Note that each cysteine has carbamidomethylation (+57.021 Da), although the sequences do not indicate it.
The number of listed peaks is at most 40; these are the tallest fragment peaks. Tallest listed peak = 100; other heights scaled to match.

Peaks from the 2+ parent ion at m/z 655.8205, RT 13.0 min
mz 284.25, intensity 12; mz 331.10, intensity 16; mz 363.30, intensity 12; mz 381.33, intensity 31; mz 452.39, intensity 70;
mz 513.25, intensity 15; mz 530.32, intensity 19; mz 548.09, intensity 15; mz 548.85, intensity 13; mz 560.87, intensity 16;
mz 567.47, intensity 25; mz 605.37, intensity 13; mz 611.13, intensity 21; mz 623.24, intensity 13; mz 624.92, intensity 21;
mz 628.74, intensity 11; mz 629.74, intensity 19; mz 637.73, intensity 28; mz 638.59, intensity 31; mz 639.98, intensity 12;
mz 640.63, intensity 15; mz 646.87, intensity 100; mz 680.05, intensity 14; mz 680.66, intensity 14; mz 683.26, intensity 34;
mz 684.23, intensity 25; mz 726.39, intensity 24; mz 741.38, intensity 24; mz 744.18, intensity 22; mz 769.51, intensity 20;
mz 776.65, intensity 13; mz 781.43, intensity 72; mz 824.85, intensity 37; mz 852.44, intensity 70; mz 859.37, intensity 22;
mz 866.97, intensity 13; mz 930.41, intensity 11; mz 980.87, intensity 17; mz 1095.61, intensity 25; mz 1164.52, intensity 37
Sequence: TNDQATLDAPHK
Certainty: 0.99
Precursor error: +0.2 ppm
Precursor neutral mass: 1309.626 Da
Cleavage: one end was not made by the enzyme
Order not fixed by the main ion series: T6-L7
Ion assignments: y2 at 284.25, b3 at 331.10, y3-H2O at 363.30, y3 at 381.33, y4 at 452.39, b5-NH3 at 513.25, b5 at 530.32, y5 at 567.47, y11++ at 605.37, precursor-H2O++ at 646.87, b7-H2O at 726.39, y7 at 781.43, y8 at 852.44, b8 at 859.37, b9 at 930.41, y10 at 1095.61, b11 at 1164.52

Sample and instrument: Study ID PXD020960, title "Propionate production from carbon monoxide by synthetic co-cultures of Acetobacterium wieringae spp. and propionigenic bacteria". Species in the dataset: Acetobacterium wieringae and Anaerotignum neopropionicum DSM 3847. Recorded for this sample: strain: Acetobacterium wieringae strain JM + Anaerotignum neopropionicum DSM 3847; material: cell pellet; treatment: carbon monoxide with 20 mM acetate; medium: basal medium with 1 mM formate, 0.1 g/L yeast extract, 20 mM acetate, CO/N2/CO2 (50:30:20) headspace; time: day 15; extract: SDS lysate, in-gel trypsin digest; fraction: gel slice 3. The peptides come from proteins digested with trypsin. Mass spectrometer LTQ Orbitrap, fragmentation CID. Low-resolution MS/MS; allow 0.5 m/z on fragment masses.